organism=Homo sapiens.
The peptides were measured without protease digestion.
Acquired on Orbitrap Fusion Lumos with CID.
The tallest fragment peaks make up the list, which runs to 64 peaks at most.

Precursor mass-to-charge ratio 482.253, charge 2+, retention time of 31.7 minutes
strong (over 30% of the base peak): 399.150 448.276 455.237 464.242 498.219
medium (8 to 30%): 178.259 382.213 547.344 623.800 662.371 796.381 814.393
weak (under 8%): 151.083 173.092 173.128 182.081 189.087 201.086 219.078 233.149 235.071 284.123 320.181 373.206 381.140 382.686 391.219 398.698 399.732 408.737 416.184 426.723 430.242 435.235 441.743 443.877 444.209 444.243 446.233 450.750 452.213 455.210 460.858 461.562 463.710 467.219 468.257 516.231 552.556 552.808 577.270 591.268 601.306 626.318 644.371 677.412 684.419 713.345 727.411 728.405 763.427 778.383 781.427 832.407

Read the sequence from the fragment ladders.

The precursor at m/z 482.253, charge 2+, has a neutral mass of 962.491 Da.

Start at 19.018 (water plus a proton) and follow the y series from the C-terminus:
y2 233.149: +214.131 = maybe L/I + T; order not shown
y3 320.181: +87.032 = S
y4 448.276: +128.095 = K
y5 547.344: +99.068 = V
y6 662.371: +115.027 = D
y7 763.427: +101.056 = T
The gap from the last y ion to the whole peptide (MH+) is 200.07, which corresponds to maybe A + E, or C + P; order not shown

From a start of one proton (1.007), the b ions read from the N-terminal end:
b2 201.086: +200.079 = maybe A + E, or C + P; order not shown
b? 516.231: +315.145 = an unassigned stretch
b? 832.407: +316.176 = an unassigned stretch
Mass difference, last b ion to MH+ minus H2O: 113.08 = L/I

Across the two ladders, b 832.407 to the complement of y 233.149: 101.05 = T

From these steps alone: (200.079 Da)TDVKSTL. L = Leu or Ile.

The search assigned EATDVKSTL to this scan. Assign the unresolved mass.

- EA: calculated 200.080, observed 200.079
Its calculated mass is 962.492 Da, and the precursor gives 962.491.

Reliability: firm
Peak identities: 233.15 (y2), 320.18 (y3), 448.28 (y4), 547.34 (y5), 662.37 (y6), 763.43 (y7), 382.21 (y7^2), 201.09 (b2), 516.23 (b5), 832.41 (b8), 373.21 (y7-18^2), 284.12 (b3-18), 399.15 (b4-18), 498.22 (b5-18), 626.32 (b6-18), 713.35 (b7-18), 814.39 (b8-18), 173.09 (a2), 189.09 (internal ST), 444.24 (internal TDVK)